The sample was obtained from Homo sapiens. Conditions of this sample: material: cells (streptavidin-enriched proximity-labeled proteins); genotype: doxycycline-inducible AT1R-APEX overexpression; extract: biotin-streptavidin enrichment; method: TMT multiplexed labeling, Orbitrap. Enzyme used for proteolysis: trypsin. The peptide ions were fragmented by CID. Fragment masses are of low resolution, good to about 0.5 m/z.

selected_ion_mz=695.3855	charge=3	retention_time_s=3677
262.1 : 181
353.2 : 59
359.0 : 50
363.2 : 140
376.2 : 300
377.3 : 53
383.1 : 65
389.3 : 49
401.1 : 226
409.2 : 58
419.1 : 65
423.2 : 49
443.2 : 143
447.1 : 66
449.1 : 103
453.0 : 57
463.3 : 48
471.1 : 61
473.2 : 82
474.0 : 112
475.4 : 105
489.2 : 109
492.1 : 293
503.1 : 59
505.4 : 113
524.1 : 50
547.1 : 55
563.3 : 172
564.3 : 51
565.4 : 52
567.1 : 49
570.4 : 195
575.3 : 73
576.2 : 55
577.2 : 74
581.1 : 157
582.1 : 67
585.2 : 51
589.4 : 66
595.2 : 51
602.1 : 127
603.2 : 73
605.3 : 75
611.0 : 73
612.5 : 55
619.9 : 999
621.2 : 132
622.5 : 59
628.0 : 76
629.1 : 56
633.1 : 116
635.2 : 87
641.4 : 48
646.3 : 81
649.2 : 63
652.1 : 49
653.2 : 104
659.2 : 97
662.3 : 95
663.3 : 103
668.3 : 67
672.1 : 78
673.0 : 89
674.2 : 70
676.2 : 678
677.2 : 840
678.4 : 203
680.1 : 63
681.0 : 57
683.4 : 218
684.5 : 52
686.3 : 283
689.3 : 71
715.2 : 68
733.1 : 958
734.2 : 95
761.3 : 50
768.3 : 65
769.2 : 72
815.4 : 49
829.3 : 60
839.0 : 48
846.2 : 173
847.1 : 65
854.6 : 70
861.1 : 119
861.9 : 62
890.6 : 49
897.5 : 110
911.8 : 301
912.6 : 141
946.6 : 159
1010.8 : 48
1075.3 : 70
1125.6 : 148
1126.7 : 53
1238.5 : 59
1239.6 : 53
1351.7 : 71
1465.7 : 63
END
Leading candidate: (+229.16)-NVPLDEIDLLIQETSR
Confidence: very strong
Modifications: a TMT 6/10/11-plex tag on the N-terminus
Molecular formula: C88[13C]4H155N22[15N]O31
Calculated monoisotopic mass: 2083.1364 Da
Precursor error: -0.8 ppm
Bond coverage: 10 of 15
Measured neutral mass: 2083.135 Da
Identified fragments:
262.1,y2
363.2,y3
443.2,b2
449.1,b6²⁺
474.0,y4-H2O
492.1,y4
563.3,b8²⁺
602.1,y5-H2O
619.9,b9²⁺
635.2,b4-H2O
653.2,b4
659.2,y11²⁺
676.2,b10²⁺
715.2,y6-H2O
733.1,b11²⁺ or y6
768.3,b5
829.3,y7-NH3
846.2,y7
847.1,y7 M+1
897.5,b6
911.8,b14²⁺
946.6,b15-H2O²⁺
1125.6,b8
1126.7,b8 M+1
1238.5,b9
1239.6,b9 M+1
1351.7,b10